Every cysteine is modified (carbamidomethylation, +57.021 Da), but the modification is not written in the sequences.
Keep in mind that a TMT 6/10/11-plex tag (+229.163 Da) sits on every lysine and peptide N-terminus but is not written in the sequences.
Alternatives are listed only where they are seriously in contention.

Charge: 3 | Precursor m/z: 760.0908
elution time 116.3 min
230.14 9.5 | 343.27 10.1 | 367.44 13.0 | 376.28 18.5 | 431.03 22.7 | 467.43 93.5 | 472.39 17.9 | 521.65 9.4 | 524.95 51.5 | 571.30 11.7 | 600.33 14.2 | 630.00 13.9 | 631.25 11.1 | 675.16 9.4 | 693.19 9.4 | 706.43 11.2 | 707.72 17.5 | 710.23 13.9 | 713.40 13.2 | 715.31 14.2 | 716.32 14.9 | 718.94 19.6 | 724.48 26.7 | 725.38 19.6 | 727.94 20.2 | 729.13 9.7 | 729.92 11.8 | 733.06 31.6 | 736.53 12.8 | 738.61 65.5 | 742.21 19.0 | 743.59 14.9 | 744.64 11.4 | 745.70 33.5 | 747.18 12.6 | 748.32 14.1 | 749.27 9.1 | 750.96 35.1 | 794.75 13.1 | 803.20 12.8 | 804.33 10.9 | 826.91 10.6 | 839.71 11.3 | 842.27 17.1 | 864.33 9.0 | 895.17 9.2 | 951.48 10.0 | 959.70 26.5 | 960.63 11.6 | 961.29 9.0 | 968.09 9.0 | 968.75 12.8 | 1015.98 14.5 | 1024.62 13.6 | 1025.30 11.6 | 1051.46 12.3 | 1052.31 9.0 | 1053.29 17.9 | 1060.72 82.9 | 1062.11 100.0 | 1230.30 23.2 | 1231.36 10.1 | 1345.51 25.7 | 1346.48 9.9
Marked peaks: 376.28 y1 +K, 733.06 y2 +K, 467.43 y4^2+ +AE, 524.95 y5^2+ +D, 718.94 y8^2+ +CLD, 839.71 y10^2+ +LE, 968.75 y12^2+ +EQ, 343.27 b1 +L, 600.33 b3 +EQ, 713.40 b4 +L, 842.27 b5 +E, 1230.30 b8 +CLD, 1345.51 b9 +D, 715.31 y2-18, 716.32 y2-17, 1231.36 b8 M+1, 1346.48 b9 M+1
Match: LEQLECLDDAEKK
Confidence: 99%
Modifications: only the fixed ones
Molecular formula: C90[13C]12H171N20[15N]3O32S
Monoisotopic mass: 2277.2495 Da
Precursor error: +0.5 ppm
Intensity explained: 31%
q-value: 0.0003
Source protein: NEDD8 ultimate buster 1 (NUB1, Q9Y5A7)
Location: 294-306
Measured neutral mass: 2277.251 Da
Order not fixed by the main ion series: E2-Q3, C6-D8, A10-E11

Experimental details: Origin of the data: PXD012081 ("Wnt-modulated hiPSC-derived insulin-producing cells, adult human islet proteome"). The origin of the sample is Homo sapiens. Recorded for this sample: run type: fraction series; material: hiPSC-derived pancreatic endocrine cells and adult pancreatic islets (mixed in TMT pool); extract: basic pH reversed-phase peptide fraction. Digestion enzyme: trypsin. Setup: Orbitrap Fusion, CID. Fragment m/z values are accurate only to about 0.5.